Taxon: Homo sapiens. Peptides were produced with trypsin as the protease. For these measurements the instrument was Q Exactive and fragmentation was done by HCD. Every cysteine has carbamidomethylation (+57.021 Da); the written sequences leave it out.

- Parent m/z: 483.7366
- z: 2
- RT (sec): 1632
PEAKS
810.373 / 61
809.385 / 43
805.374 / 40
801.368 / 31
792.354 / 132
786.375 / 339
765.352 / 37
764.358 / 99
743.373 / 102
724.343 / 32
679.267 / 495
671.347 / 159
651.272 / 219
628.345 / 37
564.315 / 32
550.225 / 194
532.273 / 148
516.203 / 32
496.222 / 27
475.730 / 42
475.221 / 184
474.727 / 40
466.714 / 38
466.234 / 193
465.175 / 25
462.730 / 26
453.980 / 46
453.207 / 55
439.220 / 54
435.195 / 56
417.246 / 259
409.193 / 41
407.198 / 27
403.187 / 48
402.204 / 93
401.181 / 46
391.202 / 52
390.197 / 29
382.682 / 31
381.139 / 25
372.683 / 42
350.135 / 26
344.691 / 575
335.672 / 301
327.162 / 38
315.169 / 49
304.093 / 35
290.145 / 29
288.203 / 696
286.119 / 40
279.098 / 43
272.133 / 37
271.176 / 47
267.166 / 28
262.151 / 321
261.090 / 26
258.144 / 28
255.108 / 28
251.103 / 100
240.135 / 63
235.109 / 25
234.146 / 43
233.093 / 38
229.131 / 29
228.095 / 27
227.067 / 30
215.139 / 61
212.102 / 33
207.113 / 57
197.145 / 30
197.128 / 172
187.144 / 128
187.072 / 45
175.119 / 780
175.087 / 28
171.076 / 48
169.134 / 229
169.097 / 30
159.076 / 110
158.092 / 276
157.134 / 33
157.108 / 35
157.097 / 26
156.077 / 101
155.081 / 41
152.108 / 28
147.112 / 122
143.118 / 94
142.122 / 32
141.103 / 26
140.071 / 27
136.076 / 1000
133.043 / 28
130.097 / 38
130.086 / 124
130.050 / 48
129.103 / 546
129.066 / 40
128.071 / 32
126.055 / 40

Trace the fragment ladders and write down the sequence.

Charge 2+ and m/z 483.7366 put the neutral mass of the precursor at 965.459 Da.

The y ladder begins at 19.018 (water plus a proton) and is read from the C-terminus:
y1 175.119: +156.101 = R
y2 288.203: +113.084 = L/I
y3 417.246: +129.043 = E
y4 532.273: +115.027 = D
Final y -> MH+: 434.19 = a gap that this step does not resolve

The b series is read from the N-terminus and starts from a proton (1.007):
b2 279.098: +278.091 = possibly D + Y, or F + M, or M + M(+15.99)
b3 435.195: +156.097 = R
b4 550.225: +115.030 = D
b5 679.267: +129.042 = E
b6 792.354: +113.087 = L/I
From: last b ion; to: whole peptide (MH+ - H2O); difference: 156.10 = R

These singly charged ions give only part of the sequence: <gap 278.091>RDELR. Mass does not tell L from I, so L stands for either.

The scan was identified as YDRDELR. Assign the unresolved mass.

YD accounts for the 278.091 gap (calc. 278.090).
Total: 965.457 Da calculated, 965.459 Da from the precursor.

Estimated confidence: 0.99
Annotation: immonium Y = 136.08, y1-H2O = 157.11, y1-NH3 = 158.09, y1 = 175.12, a2 = 251.10, b2-H2O = 261.09, y2-NH3 = 271.18, DR internal = 272.13, b2 = 279.10, y2 = 288.20, y5++ = 344.69, RDE internal = 401.18, y6++ = 402.20, y3 = 417.25, b3 = 435.20, prec-H2O++ = 474.73, prec-NH3++ = 475.22, DRDE internal = 516.20, y4 = 532.27, b4 = 550.23, a5 = 651.27, y5-NH3 = 671.35, b5 = 679.27, a6 = 764.36, y6-NH3 = 786.38, b6 = 792.35